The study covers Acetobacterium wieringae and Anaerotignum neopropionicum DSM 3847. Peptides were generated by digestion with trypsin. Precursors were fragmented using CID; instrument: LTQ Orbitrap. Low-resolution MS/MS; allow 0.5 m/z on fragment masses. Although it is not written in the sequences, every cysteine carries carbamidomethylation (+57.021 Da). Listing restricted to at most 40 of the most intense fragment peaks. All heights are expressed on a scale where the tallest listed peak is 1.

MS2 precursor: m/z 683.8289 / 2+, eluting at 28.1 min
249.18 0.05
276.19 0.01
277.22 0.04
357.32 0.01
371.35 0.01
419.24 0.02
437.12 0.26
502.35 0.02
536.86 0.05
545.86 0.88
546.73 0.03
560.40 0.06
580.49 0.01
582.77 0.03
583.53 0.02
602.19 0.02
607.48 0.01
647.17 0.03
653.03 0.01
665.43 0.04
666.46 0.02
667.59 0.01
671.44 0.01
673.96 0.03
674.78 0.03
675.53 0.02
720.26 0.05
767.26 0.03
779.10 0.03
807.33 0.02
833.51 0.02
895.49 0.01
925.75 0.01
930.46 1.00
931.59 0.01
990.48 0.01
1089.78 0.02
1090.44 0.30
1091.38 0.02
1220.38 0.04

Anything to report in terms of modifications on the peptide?
Nope.

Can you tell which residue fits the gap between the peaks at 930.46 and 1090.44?
The spacing comes out at 159.98. That corresponds to cysteine (C) with carbamidomethylation, residue mass 160.03.

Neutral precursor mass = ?
Neutral mass: 1365.643 Da; formula: (m/z − 1.00728) × 2.

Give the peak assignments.
- 249.18: a2
- 277.22: b2
- 437.12: b3
- 536.86: y9-H2O²⁺
- 545.86: y9²⁺
- 560.40: y5
- 647.17: b5
- 720.26: y6
- 807.33: b6
- 930.46: y8
- 931.59: y8+i
- 1090.44: y9
- 1220.38: b10

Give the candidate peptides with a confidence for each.
1. YLCPLCGNIEK (almost certain)

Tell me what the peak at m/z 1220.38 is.
The annotation at m/z 1220.38 is b10, which stands for the first 10 residues (YLCPLCGNIE), charge 1+.